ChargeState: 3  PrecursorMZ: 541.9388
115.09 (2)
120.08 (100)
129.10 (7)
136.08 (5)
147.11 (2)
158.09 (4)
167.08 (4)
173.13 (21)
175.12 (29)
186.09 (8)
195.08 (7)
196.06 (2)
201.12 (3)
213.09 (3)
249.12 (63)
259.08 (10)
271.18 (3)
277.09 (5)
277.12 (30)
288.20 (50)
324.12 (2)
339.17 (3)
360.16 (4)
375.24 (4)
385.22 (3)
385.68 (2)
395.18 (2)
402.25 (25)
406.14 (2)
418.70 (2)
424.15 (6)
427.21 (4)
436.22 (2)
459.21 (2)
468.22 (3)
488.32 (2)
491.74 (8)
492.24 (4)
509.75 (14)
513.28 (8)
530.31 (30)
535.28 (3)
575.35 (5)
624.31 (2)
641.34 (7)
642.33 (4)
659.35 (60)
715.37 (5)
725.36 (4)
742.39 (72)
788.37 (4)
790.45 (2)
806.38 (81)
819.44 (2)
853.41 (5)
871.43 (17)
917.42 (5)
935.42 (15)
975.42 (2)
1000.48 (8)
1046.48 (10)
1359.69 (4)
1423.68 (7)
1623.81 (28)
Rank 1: SLDEM(ox)NKNTSILSR (prob. 0.85)
Modified residues: oxidation on M5
Precursor mass error: +0.7 ppm
Cleavages seen: 6 of 13
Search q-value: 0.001
Residues the ladder does not order: S1-L2, D3-K7, N8-T9, L12-S13
Peak assignments: [(175.12, "y1"), (1623.81, "precursor"), (173.13, "a2"), (1423.68, "y12"), (575.35, "y5"), (158.09, "y1-17"), (725.36, "b13(2+)"), (375.24, "y3"), (1359.69, "y12-64"), (201.12, "b2"), (488.32, "y4"), (790.45, "y7")]

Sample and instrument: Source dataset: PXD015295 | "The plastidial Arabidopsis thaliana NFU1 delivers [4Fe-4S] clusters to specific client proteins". The analysed material came from Arabidopsis thaliana. The sample: material: seedlings; time: 14 days; extract: anti-GFP co-immunoprecipitate. Digestion: trypsin. Acquired on Q Exactive. The peak lists were processed by MaxQuant, which moves fragments of known charge to their 1+ m/z.